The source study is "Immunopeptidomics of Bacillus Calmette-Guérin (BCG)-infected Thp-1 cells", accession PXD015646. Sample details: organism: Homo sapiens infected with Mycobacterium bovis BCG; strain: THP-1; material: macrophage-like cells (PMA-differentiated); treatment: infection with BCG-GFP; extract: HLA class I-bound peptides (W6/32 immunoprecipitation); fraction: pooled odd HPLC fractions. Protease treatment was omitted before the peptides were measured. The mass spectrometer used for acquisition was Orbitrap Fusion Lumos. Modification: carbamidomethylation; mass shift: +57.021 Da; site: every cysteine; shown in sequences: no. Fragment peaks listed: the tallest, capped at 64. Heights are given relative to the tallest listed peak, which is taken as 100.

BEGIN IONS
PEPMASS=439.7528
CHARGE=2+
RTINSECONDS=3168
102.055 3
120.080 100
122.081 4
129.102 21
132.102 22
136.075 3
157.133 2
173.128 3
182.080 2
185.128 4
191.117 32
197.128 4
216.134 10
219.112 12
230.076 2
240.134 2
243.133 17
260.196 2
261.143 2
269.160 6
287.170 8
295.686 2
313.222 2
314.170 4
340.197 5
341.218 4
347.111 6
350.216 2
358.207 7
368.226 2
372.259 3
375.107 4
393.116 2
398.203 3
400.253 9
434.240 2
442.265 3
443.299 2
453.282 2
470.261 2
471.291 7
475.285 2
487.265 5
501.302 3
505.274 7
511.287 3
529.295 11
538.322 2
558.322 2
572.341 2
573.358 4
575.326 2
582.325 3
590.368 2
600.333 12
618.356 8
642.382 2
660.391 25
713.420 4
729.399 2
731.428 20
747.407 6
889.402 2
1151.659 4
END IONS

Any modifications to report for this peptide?
Nope.

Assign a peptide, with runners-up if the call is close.
1) FASKALEL - 99%

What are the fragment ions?
120.080 immonium F, 191.117 a2, 660.391 y6, 132.102 y1, 731.428 y7, 243.133 y2-H2O, 219.112 b2, 216.134 internal SK, 400.253 internal SKAL, 618.356 b6, 287.170 internal ASK, 505.274 b5, 358.207 internal ASKA, 269.160 internal ASK-H2O, 747.407 b7, 487.265 b5-H2O, 185.128 internal AL, 713.420 y7-H2O, 314.170 internal ALE, 573.358 y5, 442.265 internal KALE, 102.055 immonium E, 434.240 b4, 642.382 y6-H2O, 590.368 a6, 157.133 internal AL-CO, 729.399 b7-H2O, 313.222 internal KAL, 261.143 y2

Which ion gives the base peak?
Peak m/z 120.080 -> immonium F: the immonium ion of phenylalanine.

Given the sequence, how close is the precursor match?
The m/z calculates to 439.7527, so the error is +0.1 ppm.

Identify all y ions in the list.
y1, y2, y5, y6 and y7.

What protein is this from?
Protein TANC1 (TANC1, Q9C0D5, Homo sapiens), residues 1358 to 1365.